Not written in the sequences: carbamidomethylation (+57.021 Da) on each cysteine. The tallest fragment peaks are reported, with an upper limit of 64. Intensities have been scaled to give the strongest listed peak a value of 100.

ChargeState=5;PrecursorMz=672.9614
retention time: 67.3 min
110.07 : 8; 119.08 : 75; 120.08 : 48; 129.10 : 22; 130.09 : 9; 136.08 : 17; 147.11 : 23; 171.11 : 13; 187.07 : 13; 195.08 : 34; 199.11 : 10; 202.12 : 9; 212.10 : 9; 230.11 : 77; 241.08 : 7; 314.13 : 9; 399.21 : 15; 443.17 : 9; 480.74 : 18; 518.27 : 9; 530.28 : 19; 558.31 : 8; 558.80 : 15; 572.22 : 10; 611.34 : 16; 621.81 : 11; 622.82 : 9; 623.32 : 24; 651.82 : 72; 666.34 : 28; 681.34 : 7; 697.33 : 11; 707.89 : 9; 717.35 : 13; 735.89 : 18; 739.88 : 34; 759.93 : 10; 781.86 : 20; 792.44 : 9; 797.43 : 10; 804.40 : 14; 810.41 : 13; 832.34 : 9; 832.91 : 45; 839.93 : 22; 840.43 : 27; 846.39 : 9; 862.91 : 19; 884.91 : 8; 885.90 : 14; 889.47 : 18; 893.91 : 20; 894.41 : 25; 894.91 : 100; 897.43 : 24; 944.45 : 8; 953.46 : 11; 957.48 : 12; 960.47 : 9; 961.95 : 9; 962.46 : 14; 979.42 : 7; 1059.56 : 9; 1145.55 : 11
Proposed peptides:
1. RYQNLKPIGSGAQGIVCAAYDAVLDRNVAIK, low, 60%
2. anything else, low, 40%
Peak annotations:
  129.10 y1-H2O
  130.09 y1-NH3
  136.08 imm. Y
  147.11 y1
  735.89 b14^2
  759.93 y14^2
  792.44 b15^2
  839.93 y15^2
  840.43 y15^2 iso1
  889.47 y16^2

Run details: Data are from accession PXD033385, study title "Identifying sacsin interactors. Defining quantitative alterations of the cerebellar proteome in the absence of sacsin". The study covers Homo sapiens and Mus musculus. Proteolysis was carried out with trypsin. Fragmentation = HCD.